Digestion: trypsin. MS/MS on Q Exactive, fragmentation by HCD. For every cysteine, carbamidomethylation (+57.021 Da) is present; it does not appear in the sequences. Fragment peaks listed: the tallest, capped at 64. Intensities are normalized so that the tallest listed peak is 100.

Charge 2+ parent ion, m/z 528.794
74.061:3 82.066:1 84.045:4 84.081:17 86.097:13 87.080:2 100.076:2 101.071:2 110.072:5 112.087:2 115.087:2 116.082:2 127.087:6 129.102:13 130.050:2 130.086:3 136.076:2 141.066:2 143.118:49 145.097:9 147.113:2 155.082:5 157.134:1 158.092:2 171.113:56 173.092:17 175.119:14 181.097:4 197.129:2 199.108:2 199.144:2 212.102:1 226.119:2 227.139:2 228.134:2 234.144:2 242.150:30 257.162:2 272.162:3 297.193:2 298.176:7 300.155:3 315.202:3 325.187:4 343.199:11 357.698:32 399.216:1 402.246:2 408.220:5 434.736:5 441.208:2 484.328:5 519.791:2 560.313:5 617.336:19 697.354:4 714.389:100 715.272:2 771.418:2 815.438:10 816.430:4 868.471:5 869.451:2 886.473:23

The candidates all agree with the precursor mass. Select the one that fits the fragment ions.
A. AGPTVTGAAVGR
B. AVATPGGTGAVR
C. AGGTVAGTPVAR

Answer: B
The b and y ions that match come to 3 for A, 12 for B and 1 for C.

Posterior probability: 0.99
Labelled peaks: 74.061: immonium T, 112.087: immonium R-NH3, 127.087: int PG-CO, 143.118: a2, 145.097: int AT-CO, 155.082: int PG, 158.092: y1-NH3, 171.113: b2, 173.092: int AT, 175.119: y1, 181.097: int TP-H2O, 199.108: int TP, 212.102: int PGG, 228.134: int GAV, 242.150: b3, 257.162: y2-NH3, 272.162: int VAT, 315.202: a4, 325.187: b4-H2O, 343.199: b4, 357.698: y8²⁺, 399.216: y9-H2O²⁺, 402.246: y4, 408.220: y9²⁺, 434.736: y10-H2O²⁺, 441.208: int PGGTGA, 519.791: precursor-H2O²⁺, 560.313: y6, 617.336: y7, 714.389: y8, 815.438: y9, 868.471: y10-H2O, 869.451: y10-NH3, 886.473: y10